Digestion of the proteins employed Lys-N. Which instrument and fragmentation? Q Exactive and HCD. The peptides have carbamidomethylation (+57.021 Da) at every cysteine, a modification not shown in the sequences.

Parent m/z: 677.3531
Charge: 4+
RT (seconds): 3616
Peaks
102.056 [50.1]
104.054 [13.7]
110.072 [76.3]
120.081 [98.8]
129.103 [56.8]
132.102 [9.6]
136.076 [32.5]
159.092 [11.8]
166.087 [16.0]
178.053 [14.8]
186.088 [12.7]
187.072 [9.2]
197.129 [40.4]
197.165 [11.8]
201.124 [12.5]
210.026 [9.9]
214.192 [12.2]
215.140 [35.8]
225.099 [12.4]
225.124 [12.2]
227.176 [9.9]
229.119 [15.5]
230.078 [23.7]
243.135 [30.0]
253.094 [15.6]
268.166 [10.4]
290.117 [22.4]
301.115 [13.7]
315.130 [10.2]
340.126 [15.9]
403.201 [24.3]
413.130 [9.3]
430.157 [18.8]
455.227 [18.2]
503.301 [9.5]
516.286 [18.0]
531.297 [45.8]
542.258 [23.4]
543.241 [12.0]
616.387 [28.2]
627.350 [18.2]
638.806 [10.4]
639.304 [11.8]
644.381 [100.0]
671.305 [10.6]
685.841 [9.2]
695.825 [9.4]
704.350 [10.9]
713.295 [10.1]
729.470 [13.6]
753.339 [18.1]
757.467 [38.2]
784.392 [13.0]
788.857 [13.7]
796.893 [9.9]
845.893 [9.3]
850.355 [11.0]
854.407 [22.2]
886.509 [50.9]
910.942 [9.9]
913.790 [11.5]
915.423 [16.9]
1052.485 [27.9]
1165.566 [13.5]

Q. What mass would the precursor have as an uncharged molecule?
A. In daltons, 2705.383, from (m/z − 1.00728) × 4.

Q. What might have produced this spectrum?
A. KITGMLLEIDNAELLHMLESHDAL
Posterior probability: 99%
Next best: none in contention

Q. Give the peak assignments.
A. imm(E) = 102.056 | imm(M) = 104.054 | imm(H) = 110.072 | y1 = 132.102 | a2 = 214.192 | int TGM = 290.117 | int DNA = 301.115 | int NAE = 315.130 | int SHD = 340.126 | int ITGM = 403.201 | int DNAE = 430.157 | y4 = 455.227 | a5 = 503.301 | b5 = 531.297 | y5 = 542.258 | a6 = 616.387 | b6-NH3 = 627.350 | b6 = 644.381 | y6 = 671.305 | y12++ = 704.350 | a7 = 729.470 | b7 = 757.467 | y7 = 784.392 | y14++ = 796.893 | y15-NH3++ = 845.893 | y15++ = 854.407 | b8 = 886.509 | y16++ = 910.942 | y8 = 915.423 | y9 = 1052.485 | y10 = 1165.566

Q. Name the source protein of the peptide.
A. Polyadenylate-binding protein (A0A1I8I3V7), residues 631 to 654 (other genes whose proteins hold it: 8).

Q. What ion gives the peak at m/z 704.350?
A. The identity of the m/z 704.350 peak is y12++: the last 12 residues (ELLHMLESHDAL), charge 2+.

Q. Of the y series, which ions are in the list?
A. y1, y4, y5, y6, y7, y8, y9, y10, y12, y14, y15 and y16.